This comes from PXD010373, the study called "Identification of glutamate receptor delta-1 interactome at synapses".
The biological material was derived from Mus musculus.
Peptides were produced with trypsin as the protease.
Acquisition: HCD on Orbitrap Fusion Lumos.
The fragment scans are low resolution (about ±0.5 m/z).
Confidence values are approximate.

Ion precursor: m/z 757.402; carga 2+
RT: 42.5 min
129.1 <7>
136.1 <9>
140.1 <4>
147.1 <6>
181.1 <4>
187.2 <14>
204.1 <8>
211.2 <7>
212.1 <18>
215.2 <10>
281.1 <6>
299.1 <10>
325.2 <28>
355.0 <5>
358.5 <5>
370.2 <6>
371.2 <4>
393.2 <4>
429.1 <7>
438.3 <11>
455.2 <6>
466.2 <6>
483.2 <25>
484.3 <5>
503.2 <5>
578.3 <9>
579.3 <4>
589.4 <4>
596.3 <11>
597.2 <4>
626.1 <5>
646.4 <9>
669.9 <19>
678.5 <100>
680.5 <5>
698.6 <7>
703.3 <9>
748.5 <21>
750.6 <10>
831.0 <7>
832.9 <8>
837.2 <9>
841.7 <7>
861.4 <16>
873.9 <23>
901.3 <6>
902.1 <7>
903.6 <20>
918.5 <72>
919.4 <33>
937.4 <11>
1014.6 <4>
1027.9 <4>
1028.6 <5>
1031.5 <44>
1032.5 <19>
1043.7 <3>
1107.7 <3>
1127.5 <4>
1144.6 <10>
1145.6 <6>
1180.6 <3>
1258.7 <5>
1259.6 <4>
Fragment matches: 147.1 y1 +K, 204.1 y2 +G, 589.4 y6, 646.4 y7 +G, 861.4 y9 +NT, 918.5 y10 +G, 1031.5 y11 +I, 1144.6 y12 +L, 1258.7 y13 +N, 678.5 y14++ +P, 370.2 b4, 483.2 b5 +L, 596.3 b6 +I, 129.1 y1-H2O, 299.1 y3-H2O, 1127.5 y12-NH3, 466.2 b5-NH3, 578.3 b6-H2O, 1180.6 b13-NH3, 455.2 a5, 748.5 p-H2O++, 484.3 b5 iso1, 597.2 b6 iso1, 919.4 y10 iso1, 1032.5 y11 iso1, 1145.6 y12 iso1, 1259.6 y13 iso1
Ranked matches:
1. ASPNLIGNTGANSLGK (prob. 99%)
Formula: C63H108N20O23
Theoretical neutral mass: 1512.7896 Da
Share of listed intensity explained: 59%
Bonds covered: 10 of 15
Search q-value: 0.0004
Source protein: Myocyte-specific enhancer factor 2A (Mef2a, Q60929)
Precursor neutral mass: 1512.789 Da
Order taken from the database: A1-S2, N8-T9, A11-L14